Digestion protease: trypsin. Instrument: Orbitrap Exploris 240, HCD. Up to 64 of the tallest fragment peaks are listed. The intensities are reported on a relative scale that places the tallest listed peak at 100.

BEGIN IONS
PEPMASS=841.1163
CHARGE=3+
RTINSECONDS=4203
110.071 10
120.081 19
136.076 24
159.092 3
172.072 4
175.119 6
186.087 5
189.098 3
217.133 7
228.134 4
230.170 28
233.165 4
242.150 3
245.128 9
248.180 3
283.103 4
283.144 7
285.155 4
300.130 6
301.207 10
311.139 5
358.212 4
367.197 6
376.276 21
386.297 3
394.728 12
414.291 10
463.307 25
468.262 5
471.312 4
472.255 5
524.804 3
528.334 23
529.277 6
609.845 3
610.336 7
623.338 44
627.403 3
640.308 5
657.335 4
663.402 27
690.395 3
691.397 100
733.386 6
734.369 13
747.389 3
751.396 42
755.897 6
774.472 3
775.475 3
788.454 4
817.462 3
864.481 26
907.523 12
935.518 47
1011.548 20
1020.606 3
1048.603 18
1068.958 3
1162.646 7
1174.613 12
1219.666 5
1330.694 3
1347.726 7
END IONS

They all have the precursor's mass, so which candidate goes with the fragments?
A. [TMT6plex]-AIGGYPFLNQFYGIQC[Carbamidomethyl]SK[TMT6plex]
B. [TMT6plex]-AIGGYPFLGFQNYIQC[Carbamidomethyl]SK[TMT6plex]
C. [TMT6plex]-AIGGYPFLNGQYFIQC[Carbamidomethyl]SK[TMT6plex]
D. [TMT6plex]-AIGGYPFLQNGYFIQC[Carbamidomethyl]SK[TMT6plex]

Best fit: C

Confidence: 99%
Matched peaks:
120.081 immonium F
136.076 immonium Y
172.072 int(NG)
186.087 int(GQ)
217.133 int(PF-CO)
228.134 int(LN)
230.170 intact tag
242.150 int(IQ)
245.128 int(PF)
283.144 int(YF-CO)
285.155 int(LNG)
300.130 int(NGQ)
301.207 b1
311.139 int(YF)
358.212 int(PFL)
367.197 y4-H2O^2
376.276 y1
386.297 a2
414.291 b2
463.307 y2
471.312 b3
472.255 int(PFLN)
528.334 b4
529.277 int(PFLNG)
623.338 y3
657.335 int(PFLNGQ)
663.402 a5
691.397 b5
733.386 y4-H2O
734.369 y4-NH3
751.396 y4
788.454 b6
864.481 y5
907.523 a7
935.518 b7
1011.548 y6
1020.606 a8
1048.603 b8
1162.646 b9
1174.613 y7
1219.666 b10
1330.694 b11-NH3
1347.726 b11